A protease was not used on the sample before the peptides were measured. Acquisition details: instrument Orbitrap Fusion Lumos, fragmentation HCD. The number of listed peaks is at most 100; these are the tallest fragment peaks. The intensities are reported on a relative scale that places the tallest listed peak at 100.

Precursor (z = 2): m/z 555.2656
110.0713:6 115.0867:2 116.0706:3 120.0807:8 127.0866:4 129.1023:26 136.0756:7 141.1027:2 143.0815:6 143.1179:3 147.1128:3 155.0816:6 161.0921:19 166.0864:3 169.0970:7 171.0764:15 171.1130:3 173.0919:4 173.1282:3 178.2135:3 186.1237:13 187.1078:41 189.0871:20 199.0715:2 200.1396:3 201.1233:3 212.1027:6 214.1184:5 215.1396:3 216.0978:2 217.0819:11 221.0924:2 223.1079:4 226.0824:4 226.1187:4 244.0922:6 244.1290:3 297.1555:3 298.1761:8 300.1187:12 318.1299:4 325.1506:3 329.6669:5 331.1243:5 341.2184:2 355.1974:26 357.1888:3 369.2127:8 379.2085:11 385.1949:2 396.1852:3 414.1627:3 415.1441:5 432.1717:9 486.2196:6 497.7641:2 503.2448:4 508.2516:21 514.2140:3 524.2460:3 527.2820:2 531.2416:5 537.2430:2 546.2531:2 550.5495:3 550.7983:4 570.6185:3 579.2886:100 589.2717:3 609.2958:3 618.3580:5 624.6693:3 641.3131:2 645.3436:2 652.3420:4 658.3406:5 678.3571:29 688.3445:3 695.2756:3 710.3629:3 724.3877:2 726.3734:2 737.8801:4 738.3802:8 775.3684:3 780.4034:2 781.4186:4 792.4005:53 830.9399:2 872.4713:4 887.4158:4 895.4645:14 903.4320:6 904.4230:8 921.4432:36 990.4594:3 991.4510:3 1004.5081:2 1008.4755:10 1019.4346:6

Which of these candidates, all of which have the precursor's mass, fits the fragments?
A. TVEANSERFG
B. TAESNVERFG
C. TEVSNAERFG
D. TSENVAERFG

Answer D: TSENVAERFG.

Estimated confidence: secure
Peak labels: y5 at 579.2886; y7 at 792.4005; y8 at 921.4432; y6 at 678.3571; y4 at 508.2516; b2 at 189.0871; a2 at 161.0921; b2-18 at 171.0764; NV-28 internal at 186.1237; b3-18 at 300.1187; y3 at 379.2085; SE internal at 217.0819; y9 at 1008.4755; b4 at 432.1717; y8-17 at 904.4230; imm(F) at 120.0807; EN internal at 244.0922; y8-18 at 903.4320; b5 at 531.2416; b4-17 at 415.1441; NV internal at 214.1184; SEN internal at 331.1243; EN-18 internal at 226.0824; b8 at 887.4158; b3 at 318.1299; a5 at 503.2448; y2 at 223.1079; y9-17 at 991.4510; b5-17 at 514.2140; y7-17 at 775.3684; VA internal at 171.1130; b4-18 at 414.1627; AER internal at 357.1888; VA-28 internal at 143.1179; y9-18 at 990.4594; SE-18 internal at 199.0715; EN-28 internal at 216.0978